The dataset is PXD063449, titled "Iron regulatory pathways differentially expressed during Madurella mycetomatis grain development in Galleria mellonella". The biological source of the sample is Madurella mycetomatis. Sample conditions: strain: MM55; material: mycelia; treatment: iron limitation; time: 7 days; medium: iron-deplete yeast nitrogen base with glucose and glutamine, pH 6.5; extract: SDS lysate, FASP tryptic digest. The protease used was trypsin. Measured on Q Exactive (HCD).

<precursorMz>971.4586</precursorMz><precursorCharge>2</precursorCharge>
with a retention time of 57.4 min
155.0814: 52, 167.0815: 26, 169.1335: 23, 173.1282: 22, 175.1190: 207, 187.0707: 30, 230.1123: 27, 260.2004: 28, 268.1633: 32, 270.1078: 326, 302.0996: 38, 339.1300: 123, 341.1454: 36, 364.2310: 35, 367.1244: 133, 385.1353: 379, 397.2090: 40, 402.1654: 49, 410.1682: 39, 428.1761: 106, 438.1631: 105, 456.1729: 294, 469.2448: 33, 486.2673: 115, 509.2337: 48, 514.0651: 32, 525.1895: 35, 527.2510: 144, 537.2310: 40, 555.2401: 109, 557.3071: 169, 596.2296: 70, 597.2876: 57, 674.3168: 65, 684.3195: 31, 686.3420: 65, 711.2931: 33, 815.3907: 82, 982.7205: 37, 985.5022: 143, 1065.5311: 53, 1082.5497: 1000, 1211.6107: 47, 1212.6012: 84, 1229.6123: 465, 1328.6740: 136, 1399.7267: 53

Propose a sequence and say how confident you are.
SAPGDDAVFPGIEEAPVDR - 99%

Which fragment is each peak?
y10 1082.5497; y11 1229.6123; internal-PGDD 385.1353; internal-PGD 270.1078; internal-PGDDA 456.1729; y1 175.1190; y5 557.3071; y9 985.5022; y12 1328.6740; y4 486.2673; internal-PGDDAV 555.2401; b5 428.1761; y11-NH3 1212.6012; y7 815.3907; b7-H2O 596.2296; y6 686.3420; internal-PGIEEA 597.2876; y10-NH3 1065.5311; y13 1399.7267; internal-PG 155.0814; y11-H2O 1211.6107; internal-PGIE 397.2090; b5-H2O 410.1682; internal-DDA 302.0996; internal-APGD 341.1454; b6-H2O 525.1895; y4-NH3 469.2448; internal-PGI 268.1633; internal-DA 187.0707

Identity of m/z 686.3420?
That peak, m/z 686.3420, is y6: the last 6 residues (EAPVDR), charge 1+.

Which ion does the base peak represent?
m/z 1082.5497 corresponds to y10, i.e. the last 10 residues (PGIEEAPVDR), charge 1+.

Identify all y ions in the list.
y1, y4, y5, y6, y7, y9, y10, y11, y12 and y13.

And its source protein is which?
Orotidine 5'-phosphate decarboxylase (MMYC01_201197, A0A175VS03), residues 230 to 248.